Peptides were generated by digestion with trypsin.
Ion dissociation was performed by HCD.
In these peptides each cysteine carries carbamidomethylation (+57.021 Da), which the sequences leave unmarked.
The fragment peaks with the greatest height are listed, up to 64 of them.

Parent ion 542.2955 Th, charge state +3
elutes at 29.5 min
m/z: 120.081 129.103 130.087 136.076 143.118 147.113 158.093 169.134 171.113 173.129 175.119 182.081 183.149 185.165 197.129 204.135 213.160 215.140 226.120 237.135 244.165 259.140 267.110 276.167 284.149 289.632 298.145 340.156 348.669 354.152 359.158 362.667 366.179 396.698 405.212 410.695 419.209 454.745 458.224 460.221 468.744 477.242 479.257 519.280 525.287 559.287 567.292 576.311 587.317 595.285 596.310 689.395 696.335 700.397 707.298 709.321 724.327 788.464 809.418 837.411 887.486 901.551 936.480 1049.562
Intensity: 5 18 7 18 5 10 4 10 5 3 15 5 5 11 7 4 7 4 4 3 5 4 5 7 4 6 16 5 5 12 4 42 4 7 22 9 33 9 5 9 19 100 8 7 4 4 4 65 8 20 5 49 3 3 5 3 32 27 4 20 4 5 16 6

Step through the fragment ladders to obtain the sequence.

Precursor at m/z 542.2955 and 3+, hence neutral mass 1623.865 Da.

For the y series, read from the C-terminus and start from water plus a proton (19.018):
y1 175.119: +156.101 = R
y2 276.167: +101.048 = T
y? 477.242: +201.075 = a gap that fits N + S (order open)
y? 576.311: +99.069 = V
y? 689.395: +113.084 = L/I
y? 788.464: +99.069 = V
y? 901.551: +113.087 = L/I
Delta (MH+ - last y): 723.32 = a stretch of undetermined residues

The b series goes from the N-terminus, and its starting value is a proton (1.007):
b? 359.158: +358.151 = a stretch of undetermined residues
b? 458.224: +99.066 = V
b? 595.285: +137.061 = H
b? 724.327: +129.042 = E
b? 837.411: +113.084 = L/I
b? 936.480: +99.069 = V
b? 1049.562: +113.082 = L/I

These singly charged ions give only part of the sequence: [gap 358.151]VHELVLV[gap 201.075]TR. Each L may be isoleucine.

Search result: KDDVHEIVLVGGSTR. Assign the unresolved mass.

Gap 358.151 -> KDD (358.149)
Gap 201.075 -> GGS (201.075)
Whole peptide: calculated 1623.858 Da, measured 1623.865.

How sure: 99%
Fragment assignments: y1-NH3 = 158.093; y1 = 175.119; int IV-CO = 185.165; int IV = 213.160; b2-H2O = 226.120; int VH = 237.135; y2-NH3 = 259.140; int HE = 267.110; y2 = 276.167; b5-NH3 2+ = 289.632; b5 2+ = 298.145; b6-NH3 2+ = 354.152; b3 = 359.158; b6 2+ = 362.667; int VHE = 366.179; b7-NH3 2+ = 410.695; b7 2+ = 419.209; b4 = 458.224; y5-NH3 = 460.221; b8 2+ = 468.744; y5 = 477.242; b9 2+ = 525.287; y6-NH3 = 559.287; a5 = 567.292; y6 = 576.311; b5 = 595.285; y7 = 689.395; a6 = 696.335; b6-NH3 = 707.298; b6 = 724.327; y8 = 788.464; a7 = 809.418; b7 = 837.411; y9 = 901.551; b8 = 936.480; b9 = 1049.562